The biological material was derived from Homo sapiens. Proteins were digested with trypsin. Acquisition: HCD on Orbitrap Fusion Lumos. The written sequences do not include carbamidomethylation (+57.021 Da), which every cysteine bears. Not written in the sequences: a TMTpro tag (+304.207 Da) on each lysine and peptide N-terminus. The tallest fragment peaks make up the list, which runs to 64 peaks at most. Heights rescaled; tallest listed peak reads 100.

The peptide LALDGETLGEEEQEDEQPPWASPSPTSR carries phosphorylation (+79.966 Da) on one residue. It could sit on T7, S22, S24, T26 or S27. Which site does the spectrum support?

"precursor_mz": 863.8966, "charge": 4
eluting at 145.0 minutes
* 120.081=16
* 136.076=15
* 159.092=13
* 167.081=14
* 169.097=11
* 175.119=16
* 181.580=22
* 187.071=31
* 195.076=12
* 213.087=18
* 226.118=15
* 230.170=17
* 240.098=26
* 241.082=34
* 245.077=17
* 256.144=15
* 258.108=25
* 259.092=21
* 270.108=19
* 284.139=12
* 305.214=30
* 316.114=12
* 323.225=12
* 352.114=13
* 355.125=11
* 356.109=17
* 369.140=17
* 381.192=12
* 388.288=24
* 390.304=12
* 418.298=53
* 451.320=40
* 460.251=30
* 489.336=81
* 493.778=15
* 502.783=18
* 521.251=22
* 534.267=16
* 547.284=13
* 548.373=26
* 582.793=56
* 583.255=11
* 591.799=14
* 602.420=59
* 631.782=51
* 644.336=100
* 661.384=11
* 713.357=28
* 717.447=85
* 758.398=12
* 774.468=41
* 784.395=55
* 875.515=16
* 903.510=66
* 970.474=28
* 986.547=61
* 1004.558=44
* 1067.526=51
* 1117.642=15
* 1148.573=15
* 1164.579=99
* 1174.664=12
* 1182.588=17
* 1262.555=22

The peptide is LALDGETLGEEEQEDEQPPWAS(ph)PSPTSR, with the modification on S22. y5 at 547.284 and y6 at 644.336 can be matched with the modification on S22, but not with it on S24. When tested against y4 at 460.251, y5 at 547.284 and y6 at 644.336, the placement at S22 holds and the placement at T26 does not. What is seen for y4 at 460.251, y5 at 547.284 and y6 at 644.336 fits S22 and does not fit S27.

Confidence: 99%
Fragment ions:
* 159.092 = Imm-W
* 175.119 = y1
* 187.071 = internal GE
* 226.118 = internal QP
* 240.098 = internal EQ-H2O
* 241.082 = internal EE-H2O
* 245.077 = internal ED
* 256.144 = internal PW-CO
* 258.108 = internal EQ
* 259.092 = internal EE
* 284.139 = internal PW
* 305.214 = intact tag
* 316.114 = internal GEE
* 381.192 = internal PPW
* 390.304 = a1
* 418.298 = b1
* 460.251 = y4
* 489.336 = b2
* 534.267 = y10-H3PO4²⁺
* 547.284 = y5
* 582.793 = y11-H3PO4²⁺
* 583.255 = y10²⁺
* 602.420 = b3
* 631.782 = y11²⁺
* 644.336 = y6
* 713.357 = y7-H3PO4
* 717.447 = b4
* 774.468 = b5
* 784.395 = y8-H3PO4
* 875.515 = a6
* 903.510 = b6
* 970.474 = y9-H3PO4
* 986.547 = b7-H2O
* 1004.558 = b7
* 1067.526 = y10-H3PO4
* 1117.642 = b8
* 1164.579 = y11-H3PO4
* 1174.664 = b9
* 1262.555 = y11